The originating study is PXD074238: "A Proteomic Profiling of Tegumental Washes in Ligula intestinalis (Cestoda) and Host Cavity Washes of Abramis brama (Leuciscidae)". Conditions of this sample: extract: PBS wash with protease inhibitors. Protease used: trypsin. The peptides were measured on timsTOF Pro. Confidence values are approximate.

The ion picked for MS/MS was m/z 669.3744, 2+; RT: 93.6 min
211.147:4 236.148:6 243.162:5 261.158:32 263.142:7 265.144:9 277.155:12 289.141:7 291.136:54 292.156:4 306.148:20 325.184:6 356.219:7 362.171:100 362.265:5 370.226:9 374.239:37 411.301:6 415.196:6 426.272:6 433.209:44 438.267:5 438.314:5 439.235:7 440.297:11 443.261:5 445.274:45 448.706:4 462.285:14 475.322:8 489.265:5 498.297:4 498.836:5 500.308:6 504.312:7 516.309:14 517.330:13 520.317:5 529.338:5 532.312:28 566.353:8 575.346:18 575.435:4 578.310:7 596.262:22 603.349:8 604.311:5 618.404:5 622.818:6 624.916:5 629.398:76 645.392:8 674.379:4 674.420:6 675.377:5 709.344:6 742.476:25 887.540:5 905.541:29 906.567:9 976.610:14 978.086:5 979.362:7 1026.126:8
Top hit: [Formyl]-YVAAYLLAALGGK (probable, 90%)
Calculated mass: 1336.7391 Da
Error: -3.6 ppm
Intensity explained: 58%
Bonds covered: 9 of 12
Observed mass: 1336.734 Da
Marked peaks:
261.16,y3
374.24,y4
445.27,y5
516.31,y6
629.40,y7
742.48,y8
905.54,y9
291.14,b2
362.17,b3
433.21,b4
596.26,b5
709.34,b6
415.20,b4-18
263.14,a2
277.16,YL internal